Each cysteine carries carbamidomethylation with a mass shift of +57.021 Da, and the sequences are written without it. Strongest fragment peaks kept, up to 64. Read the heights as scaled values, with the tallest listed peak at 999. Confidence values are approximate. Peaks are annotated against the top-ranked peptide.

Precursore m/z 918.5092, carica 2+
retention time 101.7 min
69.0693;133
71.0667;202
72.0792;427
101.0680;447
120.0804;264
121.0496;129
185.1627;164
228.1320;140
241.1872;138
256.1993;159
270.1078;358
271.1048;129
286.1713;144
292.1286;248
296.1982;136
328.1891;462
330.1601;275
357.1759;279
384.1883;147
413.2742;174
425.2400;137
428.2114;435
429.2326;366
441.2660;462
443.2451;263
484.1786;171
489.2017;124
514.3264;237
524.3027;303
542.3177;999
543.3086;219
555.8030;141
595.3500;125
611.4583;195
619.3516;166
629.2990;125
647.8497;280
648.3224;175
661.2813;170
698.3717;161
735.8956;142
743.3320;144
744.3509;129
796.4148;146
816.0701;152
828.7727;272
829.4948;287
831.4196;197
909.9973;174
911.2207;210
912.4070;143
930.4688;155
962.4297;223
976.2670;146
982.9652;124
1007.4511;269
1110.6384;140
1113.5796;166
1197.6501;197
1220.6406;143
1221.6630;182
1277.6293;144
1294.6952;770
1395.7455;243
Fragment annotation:
595.35: y5
1110.64: y10
555.80: y10++
1197.65: y11 +S
1294.70: y12 +P
647.85: y12++
1395.75: y13 +T
698.37: y13++
328.19: b3 +VID
441.27: b4 +I
542.32: b5 +T
524.30: b5-H2O
185.16: a2
413.27: a4
910.00: precursor-NH3++
443.25: internal IDIT
72.08: imm V
120.08: imm F
Peptide: VIDITPSPSAFLTFVTK 0.90
Formula: C87H138N18O25
Error: -2.3 ppm
Matched intensity: 39%
Bond coverage: 6 of 16
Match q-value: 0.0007
Protein match: Putative quinone-oxidoreductase-like protein (L484_015814, W9RLQ1)
Position in protein: 253-269
Order not shown by the fragments: V1-D3, P8-L12, T13-K17

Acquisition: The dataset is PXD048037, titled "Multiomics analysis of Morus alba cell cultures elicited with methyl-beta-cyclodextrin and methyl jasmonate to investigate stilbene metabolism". Organism of origin: Morus alba. The proteins had been digested by trypsin. Which instrument and fragmentation? 6550 iFunnel Q-TOF LC/MS and CID.